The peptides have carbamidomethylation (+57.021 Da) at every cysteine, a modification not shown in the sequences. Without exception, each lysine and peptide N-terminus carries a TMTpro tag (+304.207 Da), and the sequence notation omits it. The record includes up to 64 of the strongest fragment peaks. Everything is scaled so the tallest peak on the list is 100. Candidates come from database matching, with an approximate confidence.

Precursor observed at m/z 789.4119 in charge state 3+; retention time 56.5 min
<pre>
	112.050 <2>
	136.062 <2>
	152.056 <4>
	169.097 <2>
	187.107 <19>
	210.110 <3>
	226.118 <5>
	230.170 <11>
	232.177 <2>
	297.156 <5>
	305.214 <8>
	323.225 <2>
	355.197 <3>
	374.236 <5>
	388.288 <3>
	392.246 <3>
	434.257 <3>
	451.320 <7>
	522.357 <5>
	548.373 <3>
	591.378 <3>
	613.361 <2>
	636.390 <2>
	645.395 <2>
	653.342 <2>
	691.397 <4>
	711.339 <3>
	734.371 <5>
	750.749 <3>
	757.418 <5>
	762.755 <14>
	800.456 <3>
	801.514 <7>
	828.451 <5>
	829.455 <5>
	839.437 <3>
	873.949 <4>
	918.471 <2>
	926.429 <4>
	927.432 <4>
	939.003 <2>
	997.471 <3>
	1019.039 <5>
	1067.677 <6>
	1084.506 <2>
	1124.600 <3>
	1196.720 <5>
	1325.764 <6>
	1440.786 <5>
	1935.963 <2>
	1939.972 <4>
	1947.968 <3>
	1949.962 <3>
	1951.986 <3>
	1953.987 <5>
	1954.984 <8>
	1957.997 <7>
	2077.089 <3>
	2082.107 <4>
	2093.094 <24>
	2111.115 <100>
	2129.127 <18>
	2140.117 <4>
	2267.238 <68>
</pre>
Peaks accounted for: {"305.214": "whole tag", "392.246": "b1", "451.320": "y1", "522.357": "y2", "591.378": "y3-H3PO4", "636.390": "y9-H3PO4++", "653.342": "b4", "734.371": "b11++", "801.514": "y5-H3PO4", "839.437": "b13++", "873.949": "b14-H3PO4++", "939.003": "y15-H3PO4++", "997.471": "b7", "1084.506": "b8"}
Plausible peptides:
1. SSSSSQESLNRPLS[Phospho]AK (prob. 0.90)
Elemental formula: C83[13C]14H167N24[15N]4O37P; Error: +0.1 ppm; Share of listed intensity explained: 12%; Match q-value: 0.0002; Source protein: CLIP-associating protein 1 (Clasp1, Q80TV8); Organism: Mus musculus; Precursor neutral mass: 2365.214 Da; Order taken from the database: S5-E7, L9-R11, P12-L13

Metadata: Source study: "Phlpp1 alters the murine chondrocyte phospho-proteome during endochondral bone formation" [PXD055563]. The analysed material came from Mus musculus. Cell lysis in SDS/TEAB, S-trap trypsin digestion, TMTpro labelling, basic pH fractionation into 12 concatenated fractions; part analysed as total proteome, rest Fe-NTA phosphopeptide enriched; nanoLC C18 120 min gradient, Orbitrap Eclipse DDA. Conditions of this sample: material: chondrocytes; extract: phosphopeptide enriched (Fe-NTA); fraction: 08. Cleavage enzyme: trypsin.